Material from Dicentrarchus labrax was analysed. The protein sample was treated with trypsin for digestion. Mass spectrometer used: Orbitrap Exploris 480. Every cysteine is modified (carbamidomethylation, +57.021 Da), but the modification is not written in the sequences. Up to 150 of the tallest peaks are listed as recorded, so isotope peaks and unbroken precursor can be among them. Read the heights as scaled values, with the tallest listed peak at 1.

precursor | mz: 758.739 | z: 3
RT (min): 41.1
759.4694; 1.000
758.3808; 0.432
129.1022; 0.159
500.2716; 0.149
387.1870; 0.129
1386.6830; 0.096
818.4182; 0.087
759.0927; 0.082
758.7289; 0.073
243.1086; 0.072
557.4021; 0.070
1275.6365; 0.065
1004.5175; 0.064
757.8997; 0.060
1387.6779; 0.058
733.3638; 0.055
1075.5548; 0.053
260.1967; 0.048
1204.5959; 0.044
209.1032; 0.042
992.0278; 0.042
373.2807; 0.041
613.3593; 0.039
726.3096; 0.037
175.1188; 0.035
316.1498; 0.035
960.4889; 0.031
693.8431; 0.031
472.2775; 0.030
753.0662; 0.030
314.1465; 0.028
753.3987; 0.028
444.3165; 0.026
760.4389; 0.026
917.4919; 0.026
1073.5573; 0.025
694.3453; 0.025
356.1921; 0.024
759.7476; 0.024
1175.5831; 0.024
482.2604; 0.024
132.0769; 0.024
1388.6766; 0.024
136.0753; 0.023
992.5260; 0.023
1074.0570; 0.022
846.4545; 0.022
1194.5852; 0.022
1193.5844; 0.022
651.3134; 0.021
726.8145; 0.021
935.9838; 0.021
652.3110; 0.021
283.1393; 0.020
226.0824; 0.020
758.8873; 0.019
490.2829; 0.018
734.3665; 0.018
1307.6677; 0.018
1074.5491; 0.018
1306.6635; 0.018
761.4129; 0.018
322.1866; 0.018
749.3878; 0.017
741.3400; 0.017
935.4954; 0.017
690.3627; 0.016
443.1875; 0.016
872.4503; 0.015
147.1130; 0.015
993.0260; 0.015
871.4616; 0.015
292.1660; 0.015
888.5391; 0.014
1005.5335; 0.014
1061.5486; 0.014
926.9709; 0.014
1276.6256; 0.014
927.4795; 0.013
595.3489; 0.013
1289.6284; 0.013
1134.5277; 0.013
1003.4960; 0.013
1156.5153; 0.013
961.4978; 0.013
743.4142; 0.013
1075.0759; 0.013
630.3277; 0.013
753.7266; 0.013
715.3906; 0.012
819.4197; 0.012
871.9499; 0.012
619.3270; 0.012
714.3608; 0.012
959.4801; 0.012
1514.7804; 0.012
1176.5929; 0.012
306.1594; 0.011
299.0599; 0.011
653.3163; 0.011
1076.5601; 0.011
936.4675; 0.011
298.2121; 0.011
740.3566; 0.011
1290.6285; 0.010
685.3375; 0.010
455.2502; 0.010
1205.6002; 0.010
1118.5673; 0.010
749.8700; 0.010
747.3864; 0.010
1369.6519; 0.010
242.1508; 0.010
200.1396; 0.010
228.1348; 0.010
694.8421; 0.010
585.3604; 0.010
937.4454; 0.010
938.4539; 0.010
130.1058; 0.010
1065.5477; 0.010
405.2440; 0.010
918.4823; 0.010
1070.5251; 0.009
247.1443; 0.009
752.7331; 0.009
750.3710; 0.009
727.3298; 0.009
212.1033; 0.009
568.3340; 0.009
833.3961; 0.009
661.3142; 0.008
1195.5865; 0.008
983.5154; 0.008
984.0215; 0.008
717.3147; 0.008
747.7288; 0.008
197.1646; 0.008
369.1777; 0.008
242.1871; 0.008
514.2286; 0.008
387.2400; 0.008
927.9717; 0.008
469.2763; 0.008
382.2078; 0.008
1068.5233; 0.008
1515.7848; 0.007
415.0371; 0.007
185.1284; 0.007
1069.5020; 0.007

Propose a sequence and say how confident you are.
1. KYIQNIKPNGGTNINEALMR | high, 99%

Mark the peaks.
imm(Y) 136.0753; y1 175.1188; b2 292.1660; y2 306.1594; internal IQN 356.1921; b3-H2O 387.2400; b3 405.2440; internal IQNI 469.2763; y4 490.2829; y5 619.3270; b5-NH3 630.3277; y13-NH3++ 685.3375; y13++ 693.8431; y13++ isotope 694.3453; y13++ 2nd isotope 694.8421; y6 733.3638; y6 isotope 734.3665; b6-NH3 743.4142; y14-NH3++ 749.3878; prec-H2O+++ 752.7331; prec-NH3+++ 753.0662; prec-NH3+++ isotope 753.3987; prec-NH3+++ 2nd isotope 753.7266; b6 760.4389; y7 846.4545; y16++ 871.4616; b7 888.5391; y17-NH3++ 926.9709; y17-NH3++ isotope 927.4795; y17++ 935.4954; y8 960.4889; y8 isotope 961.4978; y18-NH3++ 983.5154; y18-NH3++ isotope 984.0215; y18++ 992.0278; y18++ isotope 992.5260; y18++ 2nd isotope 993.0260; y9 1061.5486; y19++ 1073.5573; y19++ isotope 1074.0570; y10 1118.5673; y11 1175.5831; y11 isotope 1176.5929; y12 1289.6284; y12 isotope 1290.6285; y13-NH3 1369.6519; y13 1386.6830; y13 isotope 1387.6779; y13 2nd isotope 1388.6766; y14 1514.7804; y14 isotope 1515.7848
Probably co-isolated: NQAEASVGAGEVVMR, 2+, precursor 759.37. Ions: b2 243.1086; b3 314.1465; b4 443.1875; b5 514.2286; y6 690.3627; y8 818.4182; y9 917.4919; y10 1004.5175; y11 1075.5548; y12 1204.5959; y13 1275.6365